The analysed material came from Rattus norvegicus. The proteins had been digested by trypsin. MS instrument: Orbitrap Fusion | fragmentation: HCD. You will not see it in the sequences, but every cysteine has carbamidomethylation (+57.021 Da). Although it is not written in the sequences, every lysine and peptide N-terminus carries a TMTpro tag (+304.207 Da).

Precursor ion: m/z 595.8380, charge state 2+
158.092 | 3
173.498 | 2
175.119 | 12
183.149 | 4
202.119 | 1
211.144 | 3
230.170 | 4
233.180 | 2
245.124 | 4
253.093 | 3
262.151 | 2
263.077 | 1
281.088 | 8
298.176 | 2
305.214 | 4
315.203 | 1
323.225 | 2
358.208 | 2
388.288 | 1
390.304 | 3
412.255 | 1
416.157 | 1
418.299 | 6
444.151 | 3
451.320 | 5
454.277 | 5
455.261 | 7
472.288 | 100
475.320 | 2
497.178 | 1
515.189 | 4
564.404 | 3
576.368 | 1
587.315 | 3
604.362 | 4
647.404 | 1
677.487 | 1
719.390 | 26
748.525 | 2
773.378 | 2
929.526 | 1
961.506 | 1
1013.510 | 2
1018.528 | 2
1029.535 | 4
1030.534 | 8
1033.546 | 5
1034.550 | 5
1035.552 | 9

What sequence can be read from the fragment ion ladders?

The neutral mass of the precursor (m/z 595.8380, 2+) is 1189.661 Da.

y series from the C-terminal end, starting value H2O + H+ (19.018):
y1 175.119: +156.101 = R
y2 262.151: +87.032 = S
y4 472.288: +210.137 = a gap that may be L/I + P (this step gives no order)
y5 587.315: +115.027 = D
y(n) 773.378: +186.063 = a gap that may be W, or A + D, or E + G (this step gives no order)
The gap from the last y ion to the whole peptide (MH+) is 417.29, which corresponds to L/I with the terminal +304.21

The b-ion series, read from the N-terminus, with a start of 1.007 (one proton):
b1 418.299: +417.292 = L/I with the terminal +304.21
b2 475.320: +57.021 = G
b3 604.362: +129.042 = E
b4 719.390: +115.028 = D
b6 929.526: +210.136 = a gap that may be L/I + P (this step gives no order)
Interval from the last b ion to the full peptide (MH+ less H2O): 243.13 = a gap that may be R + S (this step gives no order)

From these steps alone: LGED[gap 210.136]SR. I and L are not distinguished.

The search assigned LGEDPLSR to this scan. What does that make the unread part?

210.136: PL, 210.137 by calculation
Its calculated mass is 1189.663 Da, and the precursor gives 1189.661.

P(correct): 99%
Assignments: 472.288 [y4+], 719.390 [b4+], 175.119 [y1+], 455.261 [y4-NH3+], 418.299 [b1+], 454.277 [y4-H2O+], 245.124 [y2-NH3+], 305.214 [tag ion], 604.362 [b3+], 183.149 [PL-CO internal], 390.304 [a1+], 587.315 [y5+], 158.092 [y1-NH3+], 211.144 [PL internal], 298.176 [PLS internal], 262.151 [y2+], 475.320 [b2+], 358.208 [y3-NH3+], 773.378 [y7+], 576.368 [a3+], 929.526 [b6+]